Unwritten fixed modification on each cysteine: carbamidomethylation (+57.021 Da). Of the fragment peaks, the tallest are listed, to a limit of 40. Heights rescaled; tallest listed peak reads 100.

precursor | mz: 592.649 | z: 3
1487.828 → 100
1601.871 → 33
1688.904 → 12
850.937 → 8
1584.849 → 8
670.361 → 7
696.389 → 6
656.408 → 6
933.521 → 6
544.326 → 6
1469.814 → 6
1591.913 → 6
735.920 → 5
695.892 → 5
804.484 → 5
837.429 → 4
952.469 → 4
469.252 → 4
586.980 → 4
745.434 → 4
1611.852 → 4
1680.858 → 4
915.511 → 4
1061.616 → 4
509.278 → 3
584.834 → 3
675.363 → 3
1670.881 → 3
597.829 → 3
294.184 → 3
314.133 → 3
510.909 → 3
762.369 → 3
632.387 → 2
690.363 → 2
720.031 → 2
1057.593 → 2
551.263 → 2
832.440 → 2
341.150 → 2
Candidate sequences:
- SSNPESLKEFILHFK: very high, 99%
PTMs: none | Elemental formula: C82H126N20O24 | Monoisotopic mass: 1774.9254 Da | Cleavages seen: 9 of 14 | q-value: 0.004 | From protein: Immunity protein 51 (D1631_14970, A0A3M7L7Z2) | Measured neutral mass: 1774.925 Da | Peptide ends: one end was not made by the enzyme
Assignments: 294.184 [y(2) +FK]; 544.326 [y(4) +LH]; 804.484 [y(6) +FI]; 933.521 [y(7) +E]; 1061.616 [y(8) +K]; 695.892 [y(11)++ +ESL]; 1487.828 [y(12) +P]; 1601.871 [y(13) +N]; 1688.904 [y(14) +S]; 915.511 [y(7)-H2O]; 1469.814 [y(12)-H2O]; 1584.849 [y(13)-NH3]; 1670.881 [y(14)-H2O]; 551.263 [b(10)-H2O++]; 586.980 [precursor-NH3+++]; 314.133 [int. PES]; 696.389 [y(11)++ 13C]

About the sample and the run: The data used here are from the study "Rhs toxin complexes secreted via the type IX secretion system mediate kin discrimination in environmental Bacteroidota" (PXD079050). Source species: Chryseobacterium nematophagum. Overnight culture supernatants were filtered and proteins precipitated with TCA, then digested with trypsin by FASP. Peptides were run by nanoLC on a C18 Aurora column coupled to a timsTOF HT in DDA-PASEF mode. Recorded for this sample: material: culture supernatant (secreted proteins); time: overnight culture; extract: TCA precipitation. Digested with trypsin. Mass spectrometer used: timsTOF HT.